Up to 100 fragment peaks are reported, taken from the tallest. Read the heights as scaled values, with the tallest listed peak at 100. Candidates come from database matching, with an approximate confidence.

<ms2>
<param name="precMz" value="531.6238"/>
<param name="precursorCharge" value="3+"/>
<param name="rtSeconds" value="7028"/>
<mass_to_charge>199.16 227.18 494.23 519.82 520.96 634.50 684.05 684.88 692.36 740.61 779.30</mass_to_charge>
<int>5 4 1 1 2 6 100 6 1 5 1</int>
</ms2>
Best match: LIVDEEFLPFKDK
ID confidence: highly likely, 90%
Close rivals: n/a
Mods: none | Theoretical neutral mass: 1591.8498 Da | Error: -0.1 ppm | Backbone bonds with an ion: 2 of 12 | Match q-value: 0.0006 | Neutral mass: 1591.850 Da | Residues the ladder does not order: V3-K13
Peak annotations:
199.16 a2
227.18 b2
684.05 y11 2+
740.61 y12 2+

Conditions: The specimen is from Magallana gigas. The sample: material: gill mitochondria; extract: phosphoprotein-enriched mitochondrial proteins. Digest: trypsin. Ions fragmented via CID. Fragments were measured at unit resolution, so match them within 0.5 m/z.